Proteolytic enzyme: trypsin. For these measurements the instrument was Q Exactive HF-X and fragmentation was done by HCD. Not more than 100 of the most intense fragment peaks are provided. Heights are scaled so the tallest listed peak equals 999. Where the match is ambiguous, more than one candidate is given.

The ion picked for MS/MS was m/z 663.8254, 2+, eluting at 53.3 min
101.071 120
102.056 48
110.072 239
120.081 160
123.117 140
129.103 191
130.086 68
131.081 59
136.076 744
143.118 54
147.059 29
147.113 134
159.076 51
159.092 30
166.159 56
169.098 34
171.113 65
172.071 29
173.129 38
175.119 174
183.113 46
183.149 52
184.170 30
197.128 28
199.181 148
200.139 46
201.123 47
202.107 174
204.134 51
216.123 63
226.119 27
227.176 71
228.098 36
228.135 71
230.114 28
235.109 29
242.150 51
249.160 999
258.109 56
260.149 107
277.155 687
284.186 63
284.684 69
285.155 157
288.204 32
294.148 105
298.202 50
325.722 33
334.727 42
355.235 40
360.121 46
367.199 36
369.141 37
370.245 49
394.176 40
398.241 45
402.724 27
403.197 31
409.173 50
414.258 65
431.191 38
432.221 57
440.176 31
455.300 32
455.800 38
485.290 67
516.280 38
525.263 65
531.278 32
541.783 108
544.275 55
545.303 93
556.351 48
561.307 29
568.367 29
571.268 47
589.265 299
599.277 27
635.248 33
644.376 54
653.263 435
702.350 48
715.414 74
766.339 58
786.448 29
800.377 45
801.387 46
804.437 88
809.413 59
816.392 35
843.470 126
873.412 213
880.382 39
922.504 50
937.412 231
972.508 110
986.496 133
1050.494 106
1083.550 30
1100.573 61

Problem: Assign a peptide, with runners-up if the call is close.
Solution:
  LYIGNLPM[+15.9949]DM[+15.9949]K	0.99

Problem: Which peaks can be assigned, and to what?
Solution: y1-18 = 129.103, y1-17 = 130.086, Y immonium = 136.076, y1 = 147.113, a2 = 249.160, b2 = 277.155, IGN internal = 285.155, y2 = 294.148, PM[+15.9949]D internal = 360.121, IGNL internal = 398.241, y3 = 409.173, b5-17 = 544.275, b5 = 561.307, y5-64 = 589.265, y5-18 = 635.248, y5 = 653.263, y6-64 = 702.350, y7-64 = 816.392, y8-64 = 873.412, y7 = 880.382, y8 = 937.412, y9-64 = 986.496, y9 = 1050.494